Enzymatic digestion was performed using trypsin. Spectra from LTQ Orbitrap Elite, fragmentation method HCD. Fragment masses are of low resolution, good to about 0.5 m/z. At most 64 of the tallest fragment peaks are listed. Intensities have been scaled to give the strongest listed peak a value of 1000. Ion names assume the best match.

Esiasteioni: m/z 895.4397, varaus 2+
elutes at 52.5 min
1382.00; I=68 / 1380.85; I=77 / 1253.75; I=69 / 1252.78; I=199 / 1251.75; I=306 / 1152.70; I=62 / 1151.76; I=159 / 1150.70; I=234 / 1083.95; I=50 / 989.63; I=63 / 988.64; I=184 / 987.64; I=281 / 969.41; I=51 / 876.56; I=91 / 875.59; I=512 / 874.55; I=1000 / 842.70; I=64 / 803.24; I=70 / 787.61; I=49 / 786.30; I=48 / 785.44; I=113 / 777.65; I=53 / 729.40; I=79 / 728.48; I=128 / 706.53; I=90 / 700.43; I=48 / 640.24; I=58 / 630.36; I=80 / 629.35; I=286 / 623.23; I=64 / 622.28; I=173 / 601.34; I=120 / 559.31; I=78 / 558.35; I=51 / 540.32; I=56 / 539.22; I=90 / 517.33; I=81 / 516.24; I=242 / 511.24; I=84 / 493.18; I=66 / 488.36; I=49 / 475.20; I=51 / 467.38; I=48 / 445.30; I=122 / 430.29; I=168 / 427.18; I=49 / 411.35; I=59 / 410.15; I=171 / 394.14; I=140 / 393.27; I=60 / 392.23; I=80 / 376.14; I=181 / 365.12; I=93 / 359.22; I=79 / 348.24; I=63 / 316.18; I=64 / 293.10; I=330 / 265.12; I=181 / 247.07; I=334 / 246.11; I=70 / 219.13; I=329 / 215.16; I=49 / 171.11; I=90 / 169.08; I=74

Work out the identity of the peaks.
y2 +VK (246.11) | y3 +L (359.22) | y4 +A (430.29) | y5 +E (559.31) | y6 +F (706.53) | y8 +PA (874.55) | y9 +L (987.64) | y10 +Y (1150.70) | y11 +T (1251.75) | y12 +E (1380.85) | b2 +DM (247.07) | b3 +Y (410.15) | b4 +E (539.22) | b5 +T (640.24) | b6 +Y (803.24) | b3-H2O (392.23) | b5-H2O (622.28) | b6-H2O (785.44) | a2 (219.13) | a4 (511.24) | y8 M+1 (875.59) | y9 M+1 (988.64) | y10 M+1 (1151.76) | y11 M+1 (1252.78) | y12 M+1 (1382.00)

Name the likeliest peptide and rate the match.
- DMYETYLPAFEALVK (firm, 99%)

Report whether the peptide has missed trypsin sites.
The peptide contains none.

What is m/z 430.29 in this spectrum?
At m/z 430.29 the ion is y4, which denotes the last 4 residues (ALVK), charge 1+.